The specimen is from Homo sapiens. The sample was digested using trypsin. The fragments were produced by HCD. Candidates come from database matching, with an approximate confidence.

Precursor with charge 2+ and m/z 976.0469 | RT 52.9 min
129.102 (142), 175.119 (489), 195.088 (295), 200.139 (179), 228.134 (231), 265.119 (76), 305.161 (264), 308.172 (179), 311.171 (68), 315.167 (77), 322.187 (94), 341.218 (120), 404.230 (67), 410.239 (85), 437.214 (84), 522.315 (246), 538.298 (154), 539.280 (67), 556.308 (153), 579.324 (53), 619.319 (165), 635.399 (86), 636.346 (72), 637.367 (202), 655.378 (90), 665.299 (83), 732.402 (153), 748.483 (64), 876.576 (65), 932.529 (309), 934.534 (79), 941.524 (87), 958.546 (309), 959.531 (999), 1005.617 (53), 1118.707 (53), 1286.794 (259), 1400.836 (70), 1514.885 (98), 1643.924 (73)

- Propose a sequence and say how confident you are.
  1. GHLENNPALEKLLPHIR, 99%

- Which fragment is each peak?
  - y(1), 175.119
- b(2), 195.088
- b(3), 308.172
- b(4), 437.214
- y(4), 522.315
- y(5), 635.399
- b(6), 665.299
- y(6), 748.483
- y(7), 876.576
- y(8), 1005.617
- y(9), 1118.707
- y(11), 1286.794
- y(12), 1400.836
- y(13), 1514.885
- y(14), 1643.924